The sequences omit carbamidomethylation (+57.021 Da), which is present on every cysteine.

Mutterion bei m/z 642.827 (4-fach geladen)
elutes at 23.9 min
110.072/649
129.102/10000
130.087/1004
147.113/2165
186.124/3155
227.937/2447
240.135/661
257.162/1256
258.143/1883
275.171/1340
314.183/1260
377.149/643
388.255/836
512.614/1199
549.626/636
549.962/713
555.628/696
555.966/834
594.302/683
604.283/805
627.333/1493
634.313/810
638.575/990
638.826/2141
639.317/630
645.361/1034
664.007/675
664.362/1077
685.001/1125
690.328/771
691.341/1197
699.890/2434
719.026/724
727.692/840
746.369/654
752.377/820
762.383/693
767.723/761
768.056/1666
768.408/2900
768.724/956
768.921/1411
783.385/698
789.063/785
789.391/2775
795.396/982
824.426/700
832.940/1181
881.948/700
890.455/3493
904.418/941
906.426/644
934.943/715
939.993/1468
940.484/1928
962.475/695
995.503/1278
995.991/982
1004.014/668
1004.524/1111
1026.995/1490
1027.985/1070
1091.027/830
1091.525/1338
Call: GKQTM(ox)QVDEHARPQTSLEQLQK
ID confidence: 99%
Modifications: oxidation on M5 | Monoisotopic mass: 2567.2762 Da | Matched intensity: 71% | Bonds covered: 15 of 21 | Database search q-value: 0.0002 | Order taken from the database: G1-K2, T4-M5, R12-S16
Matched peaks:
immonium H: 110.072
y(1)-H2O: 129.102
y(1)-NH3: 130.087
y(1): 147.113
b(2): 186.124
y(2)-H2O: 257.162
y(2)-NH3: 258.143
y(2): 275.171
b(3): 314.183
int QTM(ox): 377.149
y(3): 388.255
y(13)^3: 512.614
y(14)^3: 555.628
y(14)^3 13C: 555.966
b(16)^3: 604.283
p-NH3^4: 638.575
p-NH3^4 13C: 638.826
y(5): 645.361
y(11)^2: 664.362
b(18)^3: 685.001
b(6): 690.328
y(12)^2: 699.890
b(19)^3: 727.692
y(19)^3: 752.377
y(13)^2: 768.408
b(7): 789.391
y(14)-NH3^2: 824.426
y(14)^2: 832.940
y(15)-NH3^2: 881.948
y(15)^2: 890.455
b(8): 904.418
y(16)^2: 939.993
b(17)^2: 962.475
y(17)-NH3^2: 995.503
y(17)^2: 1004.014
y(17)^2 13C: 1004.524
b(18)^2: 1026.995
b(19)^2: 1091.027
b(19)^2 13C: 1091.525

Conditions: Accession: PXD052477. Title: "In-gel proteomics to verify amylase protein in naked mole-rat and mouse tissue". Organisms in this study: Mus musculus and Heterocephalus glaber. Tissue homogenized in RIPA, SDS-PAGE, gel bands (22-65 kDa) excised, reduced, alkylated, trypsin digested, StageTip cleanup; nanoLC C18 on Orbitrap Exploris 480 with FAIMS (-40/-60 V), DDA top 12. Recorded for this sample: extract: in-gel tryptic digest. Digested with trypsin. Instrument used: Orbitrap Exploris 480. Fragmentation used: HCD.